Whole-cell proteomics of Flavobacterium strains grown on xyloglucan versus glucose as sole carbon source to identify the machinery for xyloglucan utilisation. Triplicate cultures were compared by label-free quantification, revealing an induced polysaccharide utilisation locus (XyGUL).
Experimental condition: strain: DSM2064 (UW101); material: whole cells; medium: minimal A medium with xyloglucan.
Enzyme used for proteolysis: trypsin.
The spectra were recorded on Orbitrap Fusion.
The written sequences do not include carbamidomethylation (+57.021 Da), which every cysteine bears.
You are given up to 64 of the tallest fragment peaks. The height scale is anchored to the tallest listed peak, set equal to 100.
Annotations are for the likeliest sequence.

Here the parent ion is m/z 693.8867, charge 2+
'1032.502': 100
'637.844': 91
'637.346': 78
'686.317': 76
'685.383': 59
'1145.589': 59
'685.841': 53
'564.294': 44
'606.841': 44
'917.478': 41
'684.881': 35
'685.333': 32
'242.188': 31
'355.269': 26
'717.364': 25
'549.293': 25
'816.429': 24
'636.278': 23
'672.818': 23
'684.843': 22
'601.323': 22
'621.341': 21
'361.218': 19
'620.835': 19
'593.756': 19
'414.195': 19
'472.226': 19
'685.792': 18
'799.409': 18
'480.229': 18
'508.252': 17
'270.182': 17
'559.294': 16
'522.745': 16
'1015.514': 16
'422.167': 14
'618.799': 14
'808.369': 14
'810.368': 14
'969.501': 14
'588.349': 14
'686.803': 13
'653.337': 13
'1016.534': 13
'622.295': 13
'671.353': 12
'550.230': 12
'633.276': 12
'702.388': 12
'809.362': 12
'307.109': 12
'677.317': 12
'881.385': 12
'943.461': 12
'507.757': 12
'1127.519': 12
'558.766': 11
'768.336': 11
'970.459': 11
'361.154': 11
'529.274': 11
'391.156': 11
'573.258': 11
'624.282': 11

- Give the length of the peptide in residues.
  Length: 12 residues.

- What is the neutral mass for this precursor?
  1385.759 Da; that is (m/z − 1.00728) times 2.

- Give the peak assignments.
  242.19 -> b2, 355.27 -> b3, 361.22 -> y3, 507.76 -> y9-H2O++, 564.29 -> y10-H2O++, 588.35 -> y5, 606.84 -> b11++, 637.35 -> y11++, 637.84 -> y11++ iso1, 684.88 -> parent-H2O++, 685.38 -> b6, 702.39 -> y6, 799.41 -> y7-NH3, 816.43 -> y7, 917.48 -> y8, 1032.50 -> y9, 1145.59 -> y10

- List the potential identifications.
  * IKIDTNNQVVSR (0.99)

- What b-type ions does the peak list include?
  b2, b3, b6 and b11.

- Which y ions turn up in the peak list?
  y3, y5, y6, y7, y8, y9, y10 and y11.

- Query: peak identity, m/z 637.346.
  m/z 637.346 is y11++: the last 11 residues (KIDTNNQVVSR), charge 2+.